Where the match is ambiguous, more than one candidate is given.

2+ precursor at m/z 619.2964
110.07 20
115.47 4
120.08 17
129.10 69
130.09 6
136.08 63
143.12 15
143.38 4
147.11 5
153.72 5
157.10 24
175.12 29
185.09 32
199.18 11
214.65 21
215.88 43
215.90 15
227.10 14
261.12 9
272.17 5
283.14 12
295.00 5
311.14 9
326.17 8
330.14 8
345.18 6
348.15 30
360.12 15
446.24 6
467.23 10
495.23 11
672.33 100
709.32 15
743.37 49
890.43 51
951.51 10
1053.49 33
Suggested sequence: SPYFAPEEAAR
ID confidence: very high, 99%
Molecular formula: C56H80N14O18
Monoisotopic mass: 1236.5775 Da
Mass error: +0.6 ppm
Bonds covered: 6 of 10
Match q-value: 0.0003
From protein: Isocitrate lyase (LOC100833450, I1IX27)
Position in protein: 5-15
Measured neutral mass: 1236.578 Da
Order taken from the database: S1-P2, P6-E7, E8-A10
What each peak is:
y1: 175.12
y4: 446.24
y6: 672.33
y7: 743.37
y8: 890.43
b2: 185.09
b3: 348.15
b4: 495.23
b3-18: 330.14
a2: 157.10
a4: 467.23
int. PE: 227.10
int. PY: 261.12
int. YF-28: 283.14
int. YF: 311.14
immonium F: 120.08
immonium Y: 136.08

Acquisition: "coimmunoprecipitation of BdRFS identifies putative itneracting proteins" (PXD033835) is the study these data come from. The sample is from Brachypodium distachyon. Experimental condition: material: leaf; health: healthy; extract: co-immunoprecipitation eluate, in-gel trypsin digest. The peptides result from digestion with trypsin. Note that the instrument was Q Exactive HF. Where isotope peaks gave a fragment's charge, it was converted to its singly charged m/z.